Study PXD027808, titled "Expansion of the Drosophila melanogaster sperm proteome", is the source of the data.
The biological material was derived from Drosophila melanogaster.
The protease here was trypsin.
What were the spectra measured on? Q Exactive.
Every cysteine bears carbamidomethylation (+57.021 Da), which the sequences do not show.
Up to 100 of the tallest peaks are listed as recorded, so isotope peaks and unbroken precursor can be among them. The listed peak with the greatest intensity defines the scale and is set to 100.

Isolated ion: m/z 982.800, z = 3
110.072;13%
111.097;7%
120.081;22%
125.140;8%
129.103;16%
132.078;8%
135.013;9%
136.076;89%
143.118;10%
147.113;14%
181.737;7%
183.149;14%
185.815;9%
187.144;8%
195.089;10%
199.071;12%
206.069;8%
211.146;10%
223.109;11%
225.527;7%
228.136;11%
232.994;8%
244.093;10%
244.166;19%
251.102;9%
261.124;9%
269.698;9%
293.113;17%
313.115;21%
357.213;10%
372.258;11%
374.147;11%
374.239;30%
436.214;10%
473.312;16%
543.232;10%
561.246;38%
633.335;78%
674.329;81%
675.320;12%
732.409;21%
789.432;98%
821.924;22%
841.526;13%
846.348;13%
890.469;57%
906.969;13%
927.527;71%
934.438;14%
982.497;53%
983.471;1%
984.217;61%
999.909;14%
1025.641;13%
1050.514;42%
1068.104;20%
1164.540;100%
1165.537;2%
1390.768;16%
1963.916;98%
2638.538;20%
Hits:
1) EFFHIPYINESYELNCTGVCVNLK: almost certain
Molecular formula: C133H196N32O40S2
Monoisotopic mass: 2945.3728 Da
Backbone bonds with an ion: 12 of 23
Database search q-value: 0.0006
Stretches of unproven order: E1-H4, P6-Y7, I8-L14, N22-L23
Identified fragments:
- 110.072: H immonium
- 120.081: F immonium
- 129.103: y(1)-H2O
- 136.076: Y immonium
- 147.113: y(1)
- 183.149: IP-CO internal
- 211.146: IP internal
- 223.109: SY-CO internal
- 228.136: IN internal
- 244.093: NE internal
- 251.102: SY internal
- 261.124: PY internal
- 293.113: YE internal
- 357.213: y(3)-NH3
- 374.147: CVN internal
- 374.239: y(3)
- 473.312: y(4)
- 543.232: b(4)-H2O
- 561.246: b(4)
- 633.335: y(5)
- 674.329: b(5)
- 732.409: y(6)
- 789.432: y(7)
- 890.469: y(8)
- 934.438: b(7)
- 1050.514: y(9)
- 1164.540: y(10)
- 1165.537: y(10) 13C